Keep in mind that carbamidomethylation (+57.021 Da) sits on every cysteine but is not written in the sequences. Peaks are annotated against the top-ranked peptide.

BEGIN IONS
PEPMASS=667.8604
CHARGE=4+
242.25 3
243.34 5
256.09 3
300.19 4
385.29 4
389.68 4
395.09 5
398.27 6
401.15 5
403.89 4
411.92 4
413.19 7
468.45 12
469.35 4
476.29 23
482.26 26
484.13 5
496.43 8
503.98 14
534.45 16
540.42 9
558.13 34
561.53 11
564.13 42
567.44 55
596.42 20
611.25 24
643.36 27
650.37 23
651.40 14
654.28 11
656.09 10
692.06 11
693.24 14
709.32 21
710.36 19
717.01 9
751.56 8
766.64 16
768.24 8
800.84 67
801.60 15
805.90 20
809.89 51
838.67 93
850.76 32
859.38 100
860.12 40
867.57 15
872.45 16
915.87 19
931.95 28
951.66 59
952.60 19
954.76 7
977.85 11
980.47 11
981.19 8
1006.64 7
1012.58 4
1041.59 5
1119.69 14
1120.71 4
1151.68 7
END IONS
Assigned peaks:
403.89,b(7)^2
468.45,b(8)^2
476.29,y(8)^2
482.26,y(4)
503.98,b(9)^2
596.42,y(5)
611.25,b(16)^3
654.28,b(17)^3
692.06,b(18)^3
693.24,b(6) or b(12)^2
709.32,y(6)
766.64,b(13)^2 or y(13)-H2O^2
768.24,b(20)^3
809.89,b(14)^2
838.67,y(7)
850.76,b(15)-H2O^2
859.38,b(15)^2
867.57,y(15)^2
915.87,b(16)^2
931.95,y(16)^2
951.66,y(8)
952.60,y(8) M+1
980.47,b(17)^2
1006.64,b(9)
1119.69,b(10) or y(10)-H2O
1151.68,b(20)^2
Top hit: ANHEQIIEAIK(+8.01)EM(+15.99)SVLELNDLVK(+8.01)
P(correct): 99%
Close rivals: none in contention
Modified residues: a heavy SILAC label on K11, oxidation on M13 and a heavy SILAC label on K23
Chemical formula: C103[13C]12H194N26[15N]4O39S
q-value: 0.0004
From protein: Large ribosomal subunit protein bL12 (rplL, A6QEJ2)
Position in protein: 2-24
Precursor neutral mass: 2667.412 Da
Order not fixed by the main ion series: A1-I7, I10-S14, L21-K23

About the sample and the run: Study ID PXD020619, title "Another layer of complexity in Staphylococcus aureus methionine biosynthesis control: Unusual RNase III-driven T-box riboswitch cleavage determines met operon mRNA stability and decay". This one is from Staphylococcus aureus subsp. aureus str. Newman. Sample conditions: strain: Newman; material: cells; medium: chemically defined medium without methionine; treatment: methionine addition after methionine deprivation; dose: 10 mM methionine. Digestion of the proteins employed trypsin. Expect fragment mass errors of up to 0.5 m/z.